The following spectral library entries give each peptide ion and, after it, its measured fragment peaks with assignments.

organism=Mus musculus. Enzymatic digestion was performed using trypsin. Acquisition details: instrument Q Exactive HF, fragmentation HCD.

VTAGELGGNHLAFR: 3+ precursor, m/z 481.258
120.081:999 Imm-F
128.107:626
129.066:268 AG internal
129.102:487
130.050:90
130.086:111
136.076:229
138.091:146
141.066:228
143.118:106 LG-CO internal
145.097:392 TA-CO internal
147.113:185
155.118:163
156.077:119
157.097:121
159.077:193 GE-CO internal
159.113:82
171.113:83 LG internal
173.092:211 TA internal
173.129:815 a2
175.119:485 y1
183.113:496 b2-H2O
183.149:87
187.071:491 GE internal
187.107:175
187.144:77
191.118:245 AF-CO internal
197.129:138
201.124:422 b2
214.119:287
215.140:139
219.113:119 AF internal
227.114:191
230.114:169 TAG internal
231.114:101
249.123:102
254.150:138 b3-H2O
258.108:417 AGE internal
301.159:87
303.214:105
306.158:97
322.187:306 y2
328.162:88
341.150:74
359.156:85 TAGE internal
393.225:422 y3
427.720:84 y8-NH3^2
436.231:421 y8^2
454.238:74
479.237:96
484.260:112 y9-NH3^2
492.773:464 y9^2
503.293:132
506.308:288 y4
548.291:94 y10-H2O^2
585.803:163 y11^2
621.323:122 y12^2
643.371:183 y5
650.364:122
814.433:250 y7
854.431:90 y8-NH3
871.453:948 y8
984.537:242 y9
1170.604:130 y11
How sure: confident, 99%

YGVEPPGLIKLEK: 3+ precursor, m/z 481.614
120.081:330
127.087:36 PG-CO internal
129.102:483 y1-H2O
130.065:39
130.086:95 y1-NH3
133.061:123
136.076:999 Imm-Y
141.102:32
143.118:59
147.044:44
147.113:115 y1
148.076:69
155.082:77 PG internal
156.076:40
157.097:99 GV internal
159.092:36
169.133:41
173.128:53
175.119:103
181.097:84
183.149:48
185.165:59
187.144:38
193.097:77 a2
197.128:33
199.107:52 EP-CO internal
199.181:68
201.124:118 VE-CO internal
209.092:51 EP-H2O internal
215.139:30
217.135:113
221.092:225 b2
227.102:33 EP internal
229.118:71 VE internal
237.123:35
240.171:34
242.186:30 IK internal
245.129:104
258.145:52 y2-H2O
268.166:48 PGL internal
275.139:41
276.156:32 y2
320.160:35 b3
377.182:36
381.250:36 PGLI internal
389.241:58 y3
448.253:46
449.294:211 y8^2
478.301:31 PPGLI internal
488.814:65 y9-H2O^2
497.819:381 y9^2
517.335:72 y4
553.334:78 y10-H2O^2
583.383:36
584.385:55
606.394:33 PPGLIK internal
618.358:38
630.419:52 y5
749.393:32
751.477:37
800.523:80 y7
848.526:35
897.576:201 y8
994.632:83 y9
How sure: confident, 99%